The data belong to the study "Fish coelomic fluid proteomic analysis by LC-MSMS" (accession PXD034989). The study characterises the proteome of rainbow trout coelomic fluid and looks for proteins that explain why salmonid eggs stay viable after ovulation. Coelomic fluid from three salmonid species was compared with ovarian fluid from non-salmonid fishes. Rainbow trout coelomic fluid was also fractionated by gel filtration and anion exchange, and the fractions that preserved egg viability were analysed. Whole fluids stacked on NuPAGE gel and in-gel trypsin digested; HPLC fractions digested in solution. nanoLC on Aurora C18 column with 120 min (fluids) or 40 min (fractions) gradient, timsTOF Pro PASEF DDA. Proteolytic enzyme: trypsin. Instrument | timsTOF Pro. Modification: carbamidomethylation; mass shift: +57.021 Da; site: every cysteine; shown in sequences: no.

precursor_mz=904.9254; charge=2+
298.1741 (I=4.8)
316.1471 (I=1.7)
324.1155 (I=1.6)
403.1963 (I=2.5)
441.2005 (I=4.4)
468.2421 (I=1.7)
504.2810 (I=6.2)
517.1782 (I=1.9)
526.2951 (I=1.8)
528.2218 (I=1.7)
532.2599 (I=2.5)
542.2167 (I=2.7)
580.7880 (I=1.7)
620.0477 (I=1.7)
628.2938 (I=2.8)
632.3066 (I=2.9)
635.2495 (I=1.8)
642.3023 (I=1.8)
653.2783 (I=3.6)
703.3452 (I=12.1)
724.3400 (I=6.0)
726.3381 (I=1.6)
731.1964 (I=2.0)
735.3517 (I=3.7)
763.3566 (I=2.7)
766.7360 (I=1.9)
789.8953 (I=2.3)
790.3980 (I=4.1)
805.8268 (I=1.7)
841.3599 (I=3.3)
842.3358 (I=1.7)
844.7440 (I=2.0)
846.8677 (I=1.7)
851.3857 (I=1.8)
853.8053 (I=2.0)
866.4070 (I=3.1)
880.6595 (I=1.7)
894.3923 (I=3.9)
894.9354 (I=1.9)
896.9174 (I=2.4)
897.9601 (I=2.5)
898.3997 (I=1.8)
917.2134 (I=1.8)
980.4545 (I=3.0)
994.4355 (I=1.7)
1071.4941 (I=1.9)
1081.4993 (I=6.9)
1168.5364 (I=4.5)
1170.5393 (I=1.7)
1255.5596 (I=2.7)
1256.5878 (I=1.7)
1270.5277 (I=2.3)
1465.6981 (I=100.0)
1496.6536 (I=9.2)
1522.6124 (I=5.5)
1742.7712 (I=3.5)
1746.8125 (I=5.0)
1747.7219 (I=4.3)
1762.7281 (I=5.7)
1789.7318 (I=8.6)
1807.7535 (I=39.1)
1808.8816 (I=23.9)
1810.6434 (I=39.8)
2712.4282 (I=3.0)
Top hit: DDIPLSSTNYATQNNR 99%
Chemical formula: C74H117N23O30
Monoisotopic mass: 1807.8337 Da
Precursor error: +1.4 ppm
Matched intensity: 41%
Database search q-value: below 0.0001
Observed mass: 1807.836 Da
Ion assignments: 1465.6981: y13; 703.3452: y6; 1081.4993: y9; 724.3400: y13-H2O++; 298.1741: int. PLS; 1168.5364: y10; 441.2005: b4; 790.3980: y14++ M+1; 866.4070: y7; 980.4545: y8; 632.3066: y5; 628.2938: y11++; 1255.5596: y11; 789.8953: y14++; 316.1471: a3